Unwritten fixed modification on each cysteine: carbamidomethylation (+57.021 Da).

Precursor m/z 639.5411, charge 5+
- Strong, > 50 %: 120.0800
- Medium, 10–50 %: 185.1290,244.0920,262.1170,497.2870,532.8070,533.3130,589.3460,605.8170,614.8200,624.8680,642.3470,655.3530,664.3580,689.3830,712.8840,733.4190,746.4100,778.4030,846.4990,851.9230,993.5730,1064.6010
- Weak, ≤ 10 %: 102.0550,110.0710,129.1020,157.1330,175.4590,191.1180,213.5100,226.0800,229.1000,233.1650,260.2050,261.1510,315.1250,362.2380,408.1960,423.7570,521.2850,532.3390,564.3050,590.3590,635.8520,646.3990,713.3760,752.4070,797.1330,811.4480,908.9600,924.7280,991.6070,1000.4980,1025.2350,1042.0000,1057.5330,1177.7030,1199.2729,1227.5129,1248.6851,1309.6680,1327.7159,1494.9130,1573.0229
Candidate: NGVHIINLEHTVPMFNEALAFISNVASKK
Probability: 99%
PTMs: none
Chemical formula: C144H229N39O41S
Precursor error: -2.0 ppm
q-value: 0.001
Neutral mass: 3192.669 Da
Residues the ladder does not order: N1-H4, I6-H10, V25-A26, S27-K29
Fragment assignments: immonium E 102.0550, immonium H 110.0710, immonium F 120.0800, y1-H2O 129.1020, internal AL-CO 157.1330, internal AL 185.1290, internal NE-H2O 226.0800, internal PM 229.1000, internal NE 244.0920, internal FN 262.1170, y3 362.2380, b4 408.1960, y8++ 423.7570, y9++ 497.2870, b5 521.2850, y5 532.3390, y10++ 532.8070, y10++ M+1 533.3130, b10++ 564.3050, y11++ 589.3460, b11-H2O++ 605.8170, b11++ 614.8200, y12++ 624.8680, y6 646.3990, b12-H2O++ 655.3530, b12++ 664.3580, y13++ 689.3830, b13++ 712.8840, y7 733.4190, y14++ 746.4100, b14++ 778.4030, y15-NH3++ 811.4480, y8 846.4990, b16++ 908.9600, y9 993.5730, b18-NH3++ 1000.4980, y10 1064.6010, y11 1177.7030, b12 1327.7159

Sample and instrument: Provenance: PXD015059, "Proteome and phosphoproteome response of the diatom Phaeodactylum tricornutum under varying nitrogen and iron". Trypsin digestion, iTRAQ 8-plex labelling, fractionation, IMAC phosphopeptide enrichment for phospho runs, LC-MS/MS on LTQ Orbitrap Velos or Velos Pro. Sample conditions: organism: Phaeodactylum tricornutum; material: cells. Proteolytic enzyme: trypsin. Acquisition was done on LTQ Orbitrap Velos.